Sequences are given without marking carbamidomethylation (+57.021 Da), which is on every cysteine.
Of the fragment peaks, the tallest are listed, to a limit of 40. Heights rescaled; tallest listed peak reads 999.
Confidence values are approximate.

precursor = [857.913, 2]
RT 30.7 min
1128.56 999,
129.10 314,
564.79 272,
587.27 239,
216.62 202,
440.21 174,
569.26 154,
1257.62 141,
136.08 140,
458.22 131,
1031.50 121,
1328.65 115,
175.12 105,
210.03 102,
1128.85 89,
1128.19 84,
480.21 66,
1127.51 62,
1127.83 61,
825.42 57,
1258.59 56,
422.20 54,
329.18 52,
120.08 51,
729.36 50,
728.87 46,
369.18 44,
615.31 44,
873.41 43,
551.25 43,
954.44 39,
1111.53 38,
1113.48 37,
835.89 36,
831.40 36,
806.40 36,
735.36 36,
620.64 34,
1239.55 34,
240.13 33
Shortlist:
- EEKAEPPQAMNALMR (99%)
Modifications: none
Elemental formula: C71H119N21O24S2
Theoretical neutral mass: 1713.8178 Da
Share of listed intensity explained: 60%
Bond coverage: 8 of 14
Source protein: Interleukin enhancer-binding factor 3 (ILF3, Q12906)
Protein's organism: Homo sapiens
What each peak is: y1 175.12, EKA internal 329.18, b3-H2O 369.18, b4-H2O 440.21, b4 458.22, y10^2+ 564.79, b5-H2O 569.26, b5 587.27, y13^2+ 728.87, y6 735.36, y7 806.40, y9 1031.50, y10-NH3 1111.53, y10 1128.56, y11 1257.62, y12 1328.65

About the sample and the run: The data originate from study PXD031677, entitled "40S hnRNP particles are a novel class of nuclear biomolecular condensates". Source organism: Homo sapiens. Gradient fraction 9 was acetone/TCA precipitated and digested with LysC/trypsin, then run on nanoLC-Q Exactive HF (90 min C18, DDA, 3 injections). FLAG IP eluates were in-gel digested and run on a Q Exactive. The sample was digested using trypsin.